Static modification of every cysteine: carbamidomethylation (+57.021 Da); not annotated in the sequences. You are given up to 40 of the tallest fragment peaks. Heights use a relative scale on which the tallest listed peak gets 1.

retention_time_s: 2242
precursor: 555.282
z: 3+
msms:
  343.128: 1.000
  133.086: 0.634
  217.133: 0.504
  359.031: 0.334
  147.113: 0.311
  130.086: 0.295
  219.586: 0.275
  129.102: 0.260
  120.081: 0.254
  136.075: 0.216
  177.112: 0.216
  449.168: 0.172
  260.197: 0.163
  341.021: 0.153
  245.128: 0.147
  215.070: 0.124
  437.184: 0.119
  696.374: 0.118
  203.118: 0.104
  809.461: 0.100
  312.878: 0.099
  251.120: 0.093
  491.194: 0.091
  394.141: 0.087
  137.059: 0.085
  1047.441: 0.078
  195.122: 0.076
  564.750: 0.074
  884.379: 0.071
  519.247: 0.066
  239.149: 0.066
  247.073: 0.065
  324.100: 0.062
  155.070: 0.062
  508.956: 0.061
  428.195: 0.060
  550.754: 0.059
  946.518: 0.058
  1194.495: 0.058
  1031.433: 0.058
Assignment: PFMDLNHLCYLLK (near certain)
Mods: only the fixed ones
Monoisotopic mass: 1662.8262 Da
Share of listed intensity explained: 41%
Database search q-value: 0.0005
Source protein: Glyceraldehyde-3-phosphate dehydrogenase (PF3D7_1462800, Q8IKK7)
Location: 36-48
Observed mass: 1662.824 Da
Peptide ends: one end was not made by the enzyme
Annotation: y1 = 147.113, y2 = 260.197, y5 = 696.374, y6 = 809.461, y7 = 946.518, b2 = 245.128, b4 = 491.194, b7++ = 428.195, b9++ = 564.750, y1-H2O = 129.102, y1-NH3 = 130.086, a2 = 217.133, internal FMD = 394.141, internal LCY = 437.184, immonium F = 120.081, immonium Y = 136.075

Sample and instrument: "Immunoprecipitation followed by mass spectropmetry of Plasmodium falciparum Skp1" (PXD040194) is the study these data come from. The sample under study is from Plasmodium falciparum 3D7. The digestion used trypsin. Precursors were fragmented using HCD; instrument: Q Exactive HF.